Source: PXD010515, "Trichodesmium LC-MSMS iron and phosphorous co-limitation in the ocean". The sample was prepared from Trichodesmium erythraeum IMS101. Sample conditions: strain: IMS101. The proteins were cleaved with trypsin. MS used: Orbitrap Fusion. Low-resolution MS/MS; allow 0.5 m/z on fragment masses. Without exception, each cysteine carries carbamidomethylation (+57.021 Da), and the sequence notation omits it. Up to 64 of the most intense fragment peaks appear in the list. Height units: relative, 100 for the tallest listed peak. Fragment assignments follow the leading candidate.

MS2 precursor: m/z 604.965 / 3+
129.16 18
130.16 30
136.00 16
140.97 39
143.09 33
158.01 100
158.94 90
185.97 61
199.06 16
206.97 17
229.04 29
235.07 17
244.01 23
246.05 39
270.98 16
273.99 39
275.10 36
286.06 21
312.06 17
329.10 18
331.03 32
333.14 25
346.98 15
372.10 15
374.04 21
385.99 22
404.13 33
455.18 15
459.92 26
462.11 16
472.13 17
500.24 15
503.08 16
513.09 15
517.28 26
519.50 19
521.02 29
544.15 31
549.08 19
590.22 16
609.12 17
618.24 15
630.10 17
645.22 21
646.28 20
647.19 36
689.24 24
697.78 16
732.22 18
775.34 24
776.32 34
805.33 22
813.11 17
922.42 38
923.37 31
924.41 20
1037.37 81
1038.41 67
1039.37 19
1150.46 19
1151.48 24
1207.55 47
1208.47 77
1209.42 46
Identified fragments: {"y2": 275.10, "y3": 404.13, "y4": 517.28, "y5": 646.28, "y6": 775.34, "y7": 922.42, "y7 2+": 462.11, "y8": 1037.37, "y10": 1207.55, "y11 2+": 697.78, "b2": 185.97, "b3": 333.14, "b7": 776.32, "y4-NH3": 500.24, "y13-H2O 2+": 805.33, "b6-H2O": 645.22, "a2": 158.01, "y8 2+ or b9 2+": 519.50, "y9 or b10-NH3": 1150.46}
Plausible peptides:
1. NAFSWGIDFEELEKK [very strong]
Modified residues: none; Elemental formula: C84H121N19O26; Calculated monoisotopic mass: 1811.8730 Da; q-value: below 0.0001; Protein: Circadian clock oscillator protein KaiC (kaiC, Q10Y24); Order not fixed by the main ion series: N1-A2, G6-I7